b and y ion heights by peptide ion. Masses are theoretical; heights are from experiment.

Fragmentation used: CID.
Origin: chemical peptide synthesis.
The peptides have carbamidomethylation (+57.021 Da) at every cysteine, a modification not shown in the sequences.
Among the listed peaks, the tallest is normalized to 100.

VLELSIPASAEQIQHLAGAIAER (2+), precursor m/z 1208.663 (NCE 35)
375.199 3 y3
455.286 2 b4
488.283 3 y4
542.318 3 b5
559.320 2 y5
616.341 11 y6
655.403 2 b6
687.378 16 y7
797.421 3 y15 2+
800.462 12 y8
881.466 61 y17 2+
929.507 2 b18 2+
937.521 24 y9
965.026 1 b19 2+
981.562 8 b10
1038.066 16 y20 2+
1065.580 20 y10
1102.587 6 y21 2+
1110.604 1 b11
1159.129 1 y22 2+
1178.664 11 y11
1306.723 11 y12
1435.765 9 y13
1506.802 8 y14
1593.834 9 y15
1616.864 5 b15
1664.871 4 y16
1729.948 8 b16
1761.924 100 y17
1800.985 7 b17
1875.008 3 y18
1929.044 3 b19
1962.040 2 y19

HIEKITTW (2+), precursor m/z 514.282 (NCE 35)
205.097 20 y1
251.150 55 b2
306.145 24 y2
324.689 2 y5 2+
361.713 15 b6 2+
380.193 13 b3
389.211 10 y6 2+
407.193 3 y3
412.237 21 b7 2+
445.753 3 y7 2+
508.288 2 b4
520.277 2 y4
621.372 13 b5
648.372 9 y5
722.420 20 b6
777.414 100 y6
823.467 14 b7
890.498 31 y7

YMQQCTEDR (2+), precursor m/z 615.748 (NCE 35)
175.119 2 y1
290.146 19 y2
295.111 23 b2
340.637 3 y5 2+
419.188 18 y3
423.170 23 b3
468.696 77 y7 2+
520.236 35 y4
534.216 35 y8 2+
551.228 18 b4
680.267 61 y5
711.259 12 b5
808.325 84 y6
812.307 4 b6
936.384 100 y7
941.349 8 b7
1056.376 8 b8
1067.424 4 y8